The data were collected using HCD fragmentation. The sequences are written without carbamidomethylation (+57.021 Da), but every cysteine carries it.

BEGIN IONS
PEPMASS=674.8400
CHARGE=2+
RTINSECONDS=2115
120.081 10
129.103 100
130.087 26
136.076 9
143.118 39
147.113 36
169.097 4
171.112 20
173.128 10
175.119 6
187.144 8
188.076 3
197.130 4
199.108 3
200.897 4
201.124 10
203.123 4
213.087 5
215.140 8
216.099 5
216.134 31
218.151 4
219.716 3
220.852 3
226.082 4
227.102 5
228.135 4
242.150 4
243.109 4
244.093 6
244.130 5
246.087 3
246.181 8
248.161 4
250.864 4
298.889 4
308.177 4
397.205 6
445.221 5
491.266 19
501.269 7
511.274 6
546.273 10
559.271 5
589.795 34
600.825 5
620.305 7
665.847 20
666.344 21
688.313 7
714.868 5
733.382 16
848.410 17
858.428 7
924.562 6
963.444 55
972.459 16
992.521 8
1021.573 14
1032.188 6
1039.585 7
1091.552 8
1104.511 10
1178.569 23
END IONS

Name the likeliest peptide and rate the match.
1. GLSKDDIENMVK [0.99]

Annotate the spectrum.
y1-H2O 129.10
y8 963.44
a2 143.12
y1 147.11
y10++ 589.80
int(SK) 216.13
y1-NH3 130.09
y10 1178.57
precursor-H2O++ 13C 666.34
b2 171.11
precursor-H2O++ 665.85
y4 491.27
y7 848.41
y6 733.38
b9 972.46
int(LS) 201.12
int(LS-CO) 173.13
y9++ 546.27
y2 246.18
y9 1091.55
y5 620.31
b8 858.43
b5 501.27
int(EN) 244.09
int(KD) 244.13
int(EN-CO) 216.10
int(EN-H2O) 226.08

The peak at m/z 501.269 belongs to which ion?
m/z 501.269, ion b5, the first 5 residues (GLSKD), charge 1+.